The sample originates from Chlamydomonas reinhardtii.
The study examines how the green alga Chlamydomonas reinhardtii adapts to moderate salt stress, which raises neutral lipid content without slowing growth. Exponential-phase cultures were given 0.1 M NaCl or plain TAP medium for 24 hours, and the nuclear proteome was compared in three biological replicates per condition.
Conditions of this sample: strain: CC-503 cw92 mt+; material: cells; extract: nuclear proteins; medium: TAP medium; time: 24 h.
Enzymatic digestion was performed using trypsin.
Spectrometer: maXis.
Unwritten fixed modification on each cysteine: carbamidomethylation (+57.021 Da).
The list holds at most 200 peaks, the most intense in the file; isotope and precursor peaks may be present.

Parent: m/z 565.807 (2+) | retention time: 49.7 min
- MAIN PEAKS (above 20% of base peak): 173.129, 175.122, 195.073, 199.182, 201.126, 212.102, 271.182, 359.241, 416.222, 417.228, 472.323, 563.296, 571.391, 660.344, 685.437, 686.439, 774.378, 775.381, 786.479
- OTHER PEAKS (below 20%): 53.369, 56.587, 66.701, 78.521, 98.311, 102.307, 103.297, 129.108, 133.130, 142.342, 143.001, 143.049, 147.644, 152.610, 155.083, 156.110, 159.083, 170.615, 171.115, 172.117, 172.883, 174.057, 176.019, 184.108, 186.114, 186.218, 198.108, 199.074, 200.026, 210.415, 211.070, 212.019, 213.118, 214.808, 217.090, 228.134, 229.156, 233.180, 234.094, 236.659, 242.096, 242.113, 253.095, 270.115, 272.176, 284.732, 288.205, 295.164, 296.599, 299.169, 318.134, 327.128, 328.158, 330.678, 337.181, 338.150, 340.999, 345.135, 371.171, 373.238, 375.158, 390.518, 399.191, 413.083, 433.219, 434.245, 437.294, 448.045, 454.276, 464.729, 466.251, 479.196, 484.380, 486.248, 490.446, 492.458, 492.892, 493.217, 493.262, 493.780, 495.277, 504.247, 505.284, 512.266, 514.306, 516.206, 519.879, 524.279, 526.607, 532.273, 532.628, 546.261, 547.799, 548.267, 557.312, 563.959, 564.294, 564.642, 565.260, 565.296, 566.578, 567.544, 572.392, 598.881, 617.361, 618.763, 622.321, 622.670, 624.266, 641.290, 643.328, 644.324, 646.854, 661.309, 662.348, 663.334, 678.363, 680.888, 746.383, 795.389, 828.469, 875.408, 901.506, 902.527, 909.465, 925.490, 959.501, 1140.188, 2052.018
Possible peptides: {"AGTDTNVLALR": "99%"}
Elemental formula: C47H83N15O17
Calculated mass: 1129.6091 Da
Source protein: Basal body protein 10 (BLD10, A8ID55)
Protein's organism: Chlamydomonas reinhardtii
Precursor neutral mass: 1129.599 Da
Assigned peaks: 175.122 y(1)+; 288.205 y(2)+; 359.241 y(3)+; 472.323 y(4)+; 571.391 y(5)+; 685.437 y(6)+; 786.479 y(7)+; 901.506 y(8)+; 345.135 b(4)+; 271.182 y(2)-NH3+; 493.262 y(9)-NH3++; 212.102 b(3)-H2O+; 327.128 b(4)-H2O+; 641.290 b(7)-H2O+; 572.392 y(5)+ M+1